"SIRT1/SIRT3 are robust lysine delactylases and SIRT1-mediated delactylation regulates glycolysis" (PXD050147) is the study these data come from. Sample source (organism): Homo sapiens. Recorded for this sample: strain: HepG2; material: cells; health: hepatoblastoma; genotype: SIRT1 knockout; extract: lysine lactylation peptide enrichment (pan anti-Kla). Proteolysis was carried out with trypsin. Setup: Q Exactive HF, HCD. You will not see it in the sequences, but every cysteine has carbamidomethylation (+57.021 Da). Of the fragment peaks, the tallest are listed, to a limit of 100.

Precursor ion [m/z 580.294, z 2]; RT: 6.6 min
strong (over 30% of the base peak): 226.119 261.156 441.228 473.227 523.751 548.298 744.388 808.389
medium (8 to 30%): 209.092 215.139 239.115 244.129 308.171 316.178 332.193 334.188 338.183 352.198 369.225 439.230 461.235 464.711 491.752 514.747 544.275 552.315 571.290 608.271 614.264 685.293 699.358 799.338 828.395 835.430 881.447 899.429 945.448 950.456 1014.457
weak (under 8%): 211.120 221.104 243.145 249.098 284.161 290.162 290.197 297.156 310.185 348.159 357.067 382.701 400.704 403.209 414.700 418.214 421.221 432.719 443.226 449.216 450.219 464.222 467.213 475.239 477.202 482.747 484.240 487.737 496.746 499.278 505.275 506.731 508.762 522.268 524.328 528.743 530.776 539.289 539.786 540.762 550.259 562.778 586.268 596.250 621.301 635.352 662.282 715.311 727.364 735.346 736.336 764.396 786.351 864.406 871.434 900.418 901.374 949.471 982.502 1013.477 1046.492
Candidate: LTHK[Lactyl]M[Oxidation]EANK
Reliability: medium, 75%
Marked peaks: {"y7^2": 473.23, "y7-CH4SO^2": 441.23, "y8^2": 523.75, "prec-CH4SO^2": 548.30, "y6-CH4SO": 744.39, "y6": 808.39, "y2": 261.16, "b3": 352.20, "y8-CH4SO^2": 491.75, "internal HK[Lactyl]": 338.18, "y3": 332.19, "y7-CH4SO": 881.45, "y5": 608.27, "b4": 552.32, "y7": 945.45, "y5-CH4SO": 544.28, "b3-H2O": 334.19, "y2-NH3": 244.13, "internal TH": 239.12, "b7": 899.43, "b6": 828.40, "y4": 461.24, "b2": 215.14, "prec-H2O^2": 571.29, "b7-CH4SO": 835.43, "internal THK[Lactyl]": 439.23, "internal HK[Lactyl]M[Oxidation]E": 614.26, "y7-NH3^2": 464.71, "y8-H2O^2": 514.75, "b6^2": 414.70, "b6-CH4SO": 764.40, "b5-CH4SO": 635.35, "internal K[Lactyl]M[Oxidation]E": 477.20, "b8": 1013.48, "b8-CH4SO": 949.47, "y7-H2O^2": 464.22, "internal THK[Lactyl]M[Oxidation]": 586.27, "internal K[Lactyl]M[Oxidation]": 348.16, "internal TH-H2O": 221.10, "y8-CH4SO": 982.50, "y4-H2O": 443.23, "a7": 871.43, "y2-H2O": 243.15, "b7^2": 450.22, "internal TH-CO": 211.12, "internal HK[Lactyl]-CO": 310.19, "y8": 1046.49, "internal THK[Lactyl]-H2O": 421.22}